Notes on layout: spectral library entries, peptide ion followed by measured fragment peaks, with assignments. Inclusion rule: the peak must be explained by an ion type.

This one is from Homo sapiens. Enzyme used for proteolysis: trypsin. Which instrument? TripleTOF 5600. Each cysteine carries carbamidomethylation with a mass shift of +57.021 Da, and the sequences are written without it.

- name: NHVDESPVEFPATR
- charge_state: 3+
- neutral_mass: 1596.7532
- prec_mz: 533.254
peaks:
120.078 ... 238 = F immonium; 222.628 ... 121 = y4²⁺; 235.081 ... 210 = b2-NH3; 259.137 ... 87 = y2-NH3; 326.172 ... 70 = int(PVE); 351.173 ... 162 = b3; 352.168 ... 95 = y6-NH3²⁺; 381.168 ... 53 = b7-H2O²⁺
390.172 ... 75 = b7²⁺; 427.228 ... 133 = y4-NH3; 444.253 ... 1000 = y4; 574.306 ... 64 = y5-NH3; 578.219 ... 51 = b5-NH3; 595.255 ... 80 = b5; 664.261 ... 255 = b6-H2O; 665.264 ... 409 = b6-NH3
682.278 ... 511 = b6; 702.359 ... 178 = y6-H2O; 720.366 ... 739 = y6; 878.398 ... 75 = b8; 1007.452 ... 139 = b9
$$$$
Confidence: 0.99

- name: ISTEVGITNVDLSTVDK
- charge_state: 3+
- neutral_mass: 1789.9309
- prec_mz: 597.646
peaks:
86.099 ... 338 = L/I immonium; 173.127 ... 107 = a2; 216.098 ... 197 = int(TN); 229.119 ... 92 = int(EV); 262.140 ... 253 = y2; 284.163 ... 130 = b3-H2O; 300.117 ... 174 = int(STE-H2O); 318.128 ... 111 = int(STE)
361.211 ... 130 = y3; 371.226 ... 102 = int(VGIT); 417.197 ... 129 = int(STEV); 431.205 ... 132 = b4; 549.286 ... 513 = y5; 587.300 ... 308 = b6; 662.374 ... 365 = y6; 682.380 ... 122 = b7-H2O
700.380 ... 167 = b7; 759.388 ... 92 = y7-H2O; 777.388 ... 1000 = y7; 783.418 ... 108 = b8-H2O; 876.469 ... 420 = y8; 898.443 ... 92 = b9-NH3; 915.489 ... 156 = b9; 990.521 ... 224 = y9
1091.538 ... 232 = y10; 1261.646 ... 95 = y12
$$$$
Confidence: 0.99